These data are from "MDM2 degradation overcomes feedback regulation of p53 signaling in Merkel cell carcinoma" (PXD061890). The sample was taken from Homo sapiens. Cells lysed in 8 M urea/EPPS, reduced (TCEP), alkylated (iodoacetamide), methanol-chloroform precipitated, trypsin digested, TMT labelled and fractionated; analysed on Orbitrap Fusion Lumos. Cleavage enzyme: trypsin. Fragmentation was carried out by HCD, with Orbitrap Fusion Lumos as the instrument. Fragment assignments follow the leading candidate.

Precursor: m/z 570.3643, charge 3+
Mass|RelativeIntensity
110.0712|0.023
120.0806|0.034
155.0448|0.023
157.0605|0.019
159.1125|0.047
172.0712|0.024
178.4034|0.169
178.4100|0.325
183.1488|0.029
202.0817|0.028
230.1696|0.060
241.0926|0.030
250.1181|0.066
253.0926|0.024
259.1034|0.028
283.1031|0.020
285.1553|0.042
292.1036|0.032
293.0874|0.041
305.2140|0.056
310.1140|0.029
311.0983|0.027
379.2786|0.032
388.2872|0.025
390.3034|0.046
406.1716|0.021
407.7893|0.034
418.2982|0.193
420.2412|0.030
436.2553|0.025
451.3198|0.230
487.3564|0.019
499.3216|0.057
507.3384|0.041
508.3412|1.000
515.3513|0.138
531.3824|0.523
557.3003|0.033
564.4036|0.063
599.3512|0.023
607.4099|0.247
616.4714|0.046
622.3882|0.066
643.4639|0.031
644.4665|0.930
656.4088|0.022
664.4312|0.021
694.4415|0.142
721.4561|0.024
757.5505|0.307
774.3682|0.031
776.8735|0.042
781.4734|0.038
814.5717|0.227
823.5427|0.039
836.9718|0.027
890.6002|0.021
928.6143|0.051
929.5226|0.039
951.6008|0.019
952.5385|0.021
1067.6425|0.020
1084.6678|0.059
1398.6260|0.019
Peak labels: 451.3198 [y1+ +K(tmtpro)], 508.3412 [y2+ +G], 607.4099 [y3+ +V], 694.4415 [y4+ +S], 781.4734 [y5+ +S], 952.5385 [y7+ +GN], 418.2982 [b1+ +(tmtpro)-L], 531.3824 [b2+ +L], 644.4665 [b3+ +I], 757.5505 [b4+ +I], 814.5717 [b5+ +G], 928.6143 [b6+ +N], 1084.6678 [b8-H2O+], 390.3034 [a1+], 616.4714 [a3+], 172.0712 [internal GN], 202.0817 [internal NS], 241.0926 [internal GNS-H2O], 259.1034 [internal GNS], 285.1553 [internal IGN], 305.2140 [whole tag]
ID: (tmtpro)-LLIIGNSSVGK(tmtpro)
ID confidence: very low
Lower-ranked matches: (tmtpro)-LLLIGNSSVGK(tmtpro), very low; (tmtpro)-ILIIGNSSVGK(tmtpro), very low